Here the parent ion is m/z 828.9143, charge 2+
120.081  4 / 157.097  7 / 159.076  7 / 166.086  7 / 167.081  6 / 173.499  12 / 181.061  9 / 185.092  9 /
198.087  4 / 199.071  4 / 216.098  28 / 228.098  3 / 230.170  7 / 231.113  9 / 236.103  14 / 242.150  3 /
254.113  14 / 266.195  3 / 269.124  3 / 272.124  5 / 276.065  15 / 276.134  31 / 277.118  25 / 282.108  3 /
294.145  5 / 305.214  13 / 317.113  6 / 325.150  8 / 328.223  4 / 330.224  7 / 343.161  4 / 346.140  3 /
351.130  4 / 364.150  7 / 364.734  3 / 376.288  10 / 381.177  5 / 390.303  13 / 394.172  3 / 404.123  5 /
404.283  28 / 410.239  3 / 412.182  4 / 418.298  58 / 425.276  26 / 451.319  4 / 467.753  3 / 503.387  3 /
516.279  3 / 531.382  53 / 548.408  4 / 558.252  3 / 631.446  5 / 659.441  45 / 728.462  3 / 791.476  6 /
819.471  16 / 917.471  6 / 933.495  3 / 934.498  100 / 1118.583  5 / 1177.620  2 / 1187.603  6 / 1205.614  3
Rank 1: (+304.21)-LLQC(+57.02)DPSSASQF
Confidence: confident
Mods: a TMTpro tag on the N-terminus and carbamidomethylation on C4; Theoretical neutral mass: 1655.8150 Da; Bond coverage: 10 of 11; Observed mass: 1655.814 Da; Order taken from the database: P6-S7
Ion assignments:
120.081  4 (imm F) / 157.097  7 (internal PS-CO) / 159.076  7 (internal SA) / 166.086  7 (y1) / 167.081  6 (internal PS-H2O) / 173.499  12 (unknown) / 181.061  9 (unknown) / 185.092  9 (internal PS) /
198.087  4 (internal SQ-H2O) / 199.071  4 (unknown) / 216.098  28 (internal SQ) / 228.098  3 (unknown) / 230.170  7 (unknown) / 231.113  9 (unknown) / 236.103  14 (unknown) / 242.150  3 (internal LQ) /
254.113  14 (internal PSS-H2O) / 266.195  3 (unknown) / 269.124  3 (unknown) / 272.124  5 (internal PSS) / 276.065  15 (internal C(+57.02)D) / 276.134  31 (y2-H2O) / 277.118  25 (y2-NH3) / 282.108  3 (unknown) /
294.145  5 (y2) / 305.214  13 (intact tag) / 317.113  6 (unknown) / 325.150  8 (unknown) / 328.223  4 (unknown) / 330.224  7 (unknown) / 343.161  4 (internal PSSA) / 346.140  3 (unknown) /
351.130  4 (unknown) / 364.150  7 (y3-NH3) / 364.734  3 (unknown) / 376.288  10 (unknown) / 381.177  5 (y3) / 390.303  13 (a1) / 394.172  3 (unknown) / 404.123  5 (internal QC(+57.02)D) /
404.283  28 (unknown) / 410.239  3 (unknown) / 412.182  4 (unknown) / 418.298  58 (b1) / 425.276  26 (unknown) / 451.319  4 (unknown) / 467.753  3 (unknown) / 503.387  3 (a2) /
516.279  3 (unknown) / 531.382  53 (b2) / 548.408  4 (unknown) / 558.252  3 (internal PSSASQ) / 631.446  5 (a3) / 659.441  45 (b3) / 728.462  3 (unknown) / 791.476  6 (a4) /
819.471  16 (b4) / 917.471  6 (b5-NH3) / 933.495  3 (unknown) / 934.498  100 (b5) / 1118.583  5 (b7) / 1177.620  2 (a8) / 1187.603  6 (b8-H2O) / 1205.614  3 (b8)

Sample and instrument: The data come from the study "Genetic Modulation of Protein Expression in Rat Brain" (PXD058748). This sample is of Rattus norvegicus origin. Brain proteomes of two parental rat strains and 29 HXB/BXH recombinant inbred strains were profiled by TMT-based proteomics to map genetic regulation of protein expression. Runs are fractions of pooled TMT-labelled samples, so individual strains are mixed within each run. Recorded for this sample: material: whole brain. The enzyme used for digestion was trypsin. Mass spectrometer: Orbitrap Fusion. Fragmentation method: HCD.